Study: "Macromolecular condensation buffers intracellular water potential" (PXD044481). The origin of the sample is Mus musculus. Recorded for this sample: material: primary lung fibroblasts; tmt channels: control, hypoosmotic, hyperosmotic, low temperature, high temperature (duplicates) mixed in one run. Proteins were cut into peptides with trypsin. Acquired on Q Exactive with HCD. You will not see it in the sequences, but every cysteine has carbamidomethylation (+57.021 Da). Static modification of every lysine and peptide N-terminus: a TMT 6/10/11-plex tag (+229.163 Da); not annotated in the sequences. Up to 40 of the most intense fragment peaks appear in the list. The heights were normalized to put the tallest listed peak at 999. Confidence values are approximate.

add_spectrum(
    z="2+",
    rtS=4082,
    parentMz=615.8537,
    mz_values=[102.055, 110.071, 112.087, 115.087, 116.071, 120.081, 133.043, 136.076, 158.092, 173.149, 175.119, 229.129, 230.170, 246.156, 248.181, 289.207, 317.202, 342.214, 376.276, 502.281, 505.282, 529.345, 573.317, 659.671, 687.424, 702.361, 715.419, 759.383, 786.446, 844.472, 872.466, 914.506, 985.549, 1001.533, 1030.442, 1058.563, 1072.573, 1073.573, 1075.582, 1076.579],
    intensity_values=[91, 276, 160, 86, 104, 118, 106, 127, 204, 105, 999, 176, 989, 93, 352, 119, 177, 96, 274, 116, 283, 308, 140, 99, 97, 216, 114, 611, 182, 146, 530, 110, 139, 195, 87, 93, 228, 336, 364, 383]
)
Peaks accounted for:
y1 175.12
intact tag 230.17
b6 759.38
b7 872.47
y5 529.35
b5 702.36
y1-NH3 158.09
y8 786.45
b1 317.20
y2-NH3 229.13
R-NH3 immonium 112.09
a7 844.47
b4 573.32
b8 985.55
a1 289.21
b3 502.28
y9 914.51
y3-NH3 342.21
y2 246.16
E immonium 102.06
Likeliest peptide: SQGAEGLLAR
Reliability: 0.99
Modified residues: only the fixed ones
Calculated monoisotopic mass: 1229.6931 Da
Mass error: -0.2 ppm
Explained intensity: 59%
Bonds covered: 9 of 9
Source protein: Neuronal tyrosine-phosphorylated phosphoinositide-3-kinase adapter 1 (Nyap1, Q6PFX7)
Species: Mus musculus
Neutral mass: 1229.693 Da
Order not fixed by the main ion series: none